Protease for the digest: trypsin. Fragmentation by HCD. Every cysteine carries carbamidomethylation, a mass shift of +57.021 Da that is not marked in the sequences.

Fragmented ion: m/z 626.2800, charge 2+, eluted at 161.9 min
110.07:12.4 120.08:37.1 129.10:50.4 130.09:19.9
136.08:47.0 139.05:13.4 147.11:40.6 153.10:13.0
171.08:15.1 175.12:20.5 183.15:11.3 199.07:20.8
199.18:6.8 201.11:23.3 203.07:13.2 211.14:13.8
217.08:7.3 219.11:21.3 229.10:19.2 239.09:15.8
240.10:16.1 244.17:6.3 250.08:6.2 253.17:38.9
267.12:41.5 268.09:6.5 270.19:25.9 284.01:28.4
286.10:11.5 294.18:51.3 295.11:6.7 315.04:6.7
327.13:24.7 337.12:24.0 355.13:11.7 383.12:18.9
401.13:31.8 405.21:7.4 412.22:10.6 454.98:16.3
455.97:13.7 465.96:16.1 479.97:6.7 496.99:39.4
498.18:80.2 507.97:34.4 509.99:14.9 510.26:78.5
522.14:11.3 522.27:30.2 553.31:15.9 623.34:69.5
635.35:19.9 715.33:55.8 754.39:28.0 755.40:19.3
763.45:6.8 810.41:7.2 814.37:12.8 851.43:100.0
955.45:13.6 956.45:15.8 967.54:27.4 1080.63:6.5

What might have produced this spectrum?
(-17.03)-QSSDPMLSEFK (confidence 90%)

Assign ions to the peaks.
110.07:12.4 [unassigned] 120.08:37.1 [imm F] 129.10:50.4 [y(1)-18] 130.09:19.9 [y(1)-17]
136.08:47.0 [unassigned] 139.05:13.4 [unassigned] 147.11:40.6 [y(1)] 153.10:13.0 [unassigned]
171.08:15.1 [a(2)] 175.12:20.5 [unassigned] 183.15:11.3 [unassigned] 199.07:20.8 [b(2)]
199.18:6.8 [unassigned] 201.11:23.3 [int PM-28] 203.07:13.2 [int SD] 211.14:13.8 [unassigned]
217.08:7.3 [int SE] 219.11:21.3 [unassigned] 229.10:19.2 [int PM] 239.09:15.8 [unassigned]
240.10:16.1 [unassigned] 244.17:6.3 [unassigned] 250.08:6.2 [unassigned] 253.17:38.9 [unassigned]
267.12:41.5 [unassigned] 268.09:6.5 [b(3)-18] 270.19:25.9 [unassigned] 284.01:28.4 [unassigned]
286.10:11.5 [b(3)] 294.18:51.3 [y(2)] 295.11:6.7 [unassigned] 315.04:6.7 [unassigned]
327.13:24.7 [unassigned] 337.12:24.0 [unassigned] 355.13:11.7 [unassigned] 383.12:18.9 [b(4)-18]
401.13:31.8 [b(4)] 405.21:7.4 [y(3)-18] 412.22:10.6 [unassigned] 454.98:16.3 [unassigned]
455.97:13.7 [unassigned] 465.96:16.1 [unassigned] 479.97:6.7 [unassigned] 496.99:39.4 [unassigned]
498.18:80.2 [b(5)] 507.97:34.4 [unassigned] 509.99:14.9 [unassigned] 510.26:78.5 [y(4)]
522.14:11.3 [unassigned] 522.27:30.2 [unassigned] 553.31:15.9 [unassigned] 623.34:69.5 [y(5)]
635.35:19.9 [unassigned] 715.33:55.8 [unassigned] 754.39:28.0 [y(6)] 755.40:19.3 [unassigned]
763.45:6.8 [unassigned] 810.41:7.2 [unassigned] 814.37:12.8 [unassigned] 851.43:100.0 [y(7)]
955.45:13.6 [unassigned] 956.45:15.8 [unassigned] 967.54:27.4 [unassigned] 1080.63:6.5 [unassigned]

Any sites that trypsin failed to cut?
Missed cleavages: none.

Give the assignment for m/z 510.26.
The ion y(4) accounts for m/z 510.26: the last 4 residues (SEFK), charge 1+.

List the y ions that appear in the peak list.
y1, y2, y4, y5, y6 and y7.

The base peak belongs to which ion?
Peak at m/z 851.43, assigned y(7): the last 7 residues (PMLSEFK), charge 1+.